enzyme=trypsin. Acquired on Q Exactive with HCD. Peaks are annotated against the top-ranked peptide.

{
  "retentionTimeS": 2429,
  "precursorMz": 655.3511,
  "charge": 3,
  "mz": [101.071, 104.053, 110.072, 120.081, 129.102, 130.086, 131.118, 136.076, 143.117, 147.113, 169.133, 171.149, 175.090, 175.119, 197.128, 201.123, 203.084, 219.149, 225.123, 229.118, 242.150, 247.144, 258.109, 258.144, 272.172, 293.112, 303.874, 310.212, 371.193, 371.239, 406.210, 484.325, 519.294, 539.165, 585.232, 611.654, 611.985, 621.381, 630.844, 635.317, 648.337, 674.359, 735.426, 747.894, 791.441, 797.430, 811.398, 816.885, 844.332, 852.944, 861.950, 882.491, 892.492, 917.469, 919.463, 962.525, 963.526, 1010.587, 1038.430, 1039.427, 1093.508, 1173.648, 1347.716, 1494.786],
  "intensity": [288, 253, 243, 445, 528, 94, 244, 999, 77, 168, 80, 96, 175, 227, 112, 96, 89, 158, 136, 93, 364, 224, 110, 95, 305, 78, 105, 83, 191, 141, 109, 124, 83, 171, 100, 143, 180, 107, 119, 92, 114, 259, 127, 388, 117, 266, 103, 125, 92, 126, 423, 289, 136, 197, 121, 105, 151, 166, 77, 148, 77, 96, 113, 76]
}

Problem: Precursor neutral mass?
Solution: The value is 1963.031 Da, the product of (m/z − 1.00728) and 3.

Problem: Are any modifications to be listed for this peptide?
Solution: No reportable modification.

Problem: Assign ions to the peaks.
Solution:
175.119	y(1) +R
272.172	y(2) +P
371.239	y(3) +V
484.325	y(4) +L
621.381	y(5) +H
735.426	y(6) +N
882.491	y(7) +F
1010.587	y(8) +K
1173.648	y(9) +Y
630.844	y(10)^2+ +S
1347.716	y(11) +S
674.359	y(11)^2+
1494.786	y(12) +F
747.894	y(12)^2+
797.430	y(13)^2+ +V
861.950	y(14)^2+ +E
242.150	b(2) +IQ
371.193	b(3) +E
852.944	y(14)-H2O^2+
917.469	y(15)-NH3^2+
225.123	b(2)-NH3
169.133	int(VP-CO)
197.128	int(VP)
201.123	int(EV-CO)
219.149	int(VF-CO)
229.118	int(EV)
247.144	int(VF)
258.109	int(QE)
310.212	int(LVP)
101.071	imm Q
110.072	imm H
120.081	imm F
136.076	imm Y

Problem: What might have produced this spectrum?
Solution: {"IQEVFSSYKFNHLVPR": "confident"}

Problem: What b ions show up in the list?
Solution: b2 and b3.

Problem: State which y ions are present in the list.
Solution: y1, y2, y3, y4, y5, y6, y7, y8, y9, y10, y11, y12, y13 and y14.

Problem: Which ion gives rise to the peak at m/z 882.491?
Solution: m/z 882.491 is due to y(7), that is, the last 7 residues (FNHLVPR), charge 1+.